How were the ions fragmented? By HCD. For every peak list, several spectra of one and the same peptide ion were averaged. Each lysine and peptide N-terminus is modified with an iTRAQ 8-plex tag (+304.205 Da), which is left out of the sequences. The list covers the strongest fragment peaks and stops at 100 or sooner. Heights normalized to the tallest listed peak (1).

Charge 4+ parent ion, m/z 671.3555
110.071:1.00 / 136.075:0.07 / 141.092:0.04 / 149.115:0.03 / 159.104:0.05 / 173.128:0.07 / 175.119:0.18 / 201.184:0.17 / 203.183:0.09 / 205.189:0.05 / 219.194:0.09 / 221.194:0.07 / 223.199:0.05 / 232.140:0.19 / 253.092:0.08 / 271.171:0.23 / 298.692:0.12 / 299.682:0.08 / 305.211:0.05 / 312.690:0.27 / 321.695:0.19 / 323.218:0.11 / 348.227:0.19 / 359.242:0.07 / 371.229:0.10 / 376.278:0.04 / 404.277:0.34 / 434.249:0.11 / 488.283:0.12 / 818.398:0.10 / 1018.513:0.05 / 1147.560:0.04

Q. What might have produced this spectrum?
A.
  VHTVLISTQHDETVTNDEIAR 99%

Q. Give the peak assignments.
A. [(110.07, "imm(H)"), (175.12, "y1"), (253.09, "HD internal"), (271.17, "b2++"), (305.21, "intact tag"), (312.69, "b3-H2O++"), (321.70, "b3++"), (359.24, "y3"), (371.23, "b4++"), (376.28, "a1"), (404.28, "b1"), (488.28, "y4"), (818.40, "y7"), (1018.51, "y9"), (1147.56, "y10")]

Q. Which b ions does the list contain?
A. b1, b2, b3 and b4.